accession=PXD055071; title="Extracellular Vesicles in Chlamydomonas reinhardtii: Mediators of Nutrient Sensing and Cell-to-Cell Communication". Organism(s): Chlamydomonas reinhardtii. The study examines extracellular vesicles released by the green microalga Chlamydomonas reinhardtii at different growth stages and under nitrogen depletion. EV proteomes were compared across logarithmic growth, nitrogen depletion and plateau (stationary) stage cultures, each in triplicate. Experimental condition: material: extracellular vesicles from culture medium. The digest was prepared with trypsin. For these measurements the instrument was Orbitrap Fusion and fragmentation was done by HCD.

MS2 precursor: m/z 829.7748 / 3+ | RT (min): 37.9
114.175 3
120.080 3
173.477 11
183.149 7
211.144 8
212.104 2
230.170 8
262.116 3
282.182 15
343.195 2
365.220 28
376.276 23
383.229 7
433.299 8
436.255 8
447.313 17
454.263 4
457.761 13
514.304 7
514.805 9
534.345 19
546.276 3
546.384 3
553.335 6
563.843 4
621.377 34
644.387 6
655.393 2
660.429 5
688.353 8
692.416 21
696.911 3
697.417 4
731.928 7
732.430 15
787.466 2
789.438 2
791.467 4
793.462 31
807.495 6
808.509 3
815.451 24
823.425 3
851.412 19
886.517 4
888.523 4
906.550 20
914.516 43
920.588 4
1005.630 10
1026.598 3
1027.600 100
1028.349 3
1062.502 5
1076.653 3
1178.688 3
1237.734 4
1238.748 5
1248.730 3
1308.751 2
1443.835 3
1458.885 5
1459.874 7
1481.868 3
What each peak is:
m/z 376.276: y1
m/z 433.299: y2
m/z 546.384: y3
m/z 660.429: y4
m/z 807.495: y5
m/z 920.588: y6
m/z 546.276: b4
m/z 688.353: b6
m/z 851.412: b7
m/z 1062.502: b10
m/z 120.080: F immonium
m/z 230.170: whole tag
Peptide matches: {"(tmt)-GSGDAAYPGGPFFNLFNLGK(tmt)": "90%"}
Chemical formula: C111[13C]8H173N25[15N]2O31; Precursor mass error: +1.0 ppm; Intensity explained: 15%; Bonds covered: 10 of 19; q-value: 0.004; Measured neutral mass: 2486.303 Da; Order taken from the database: G1-D4, P8-G10, P11-N14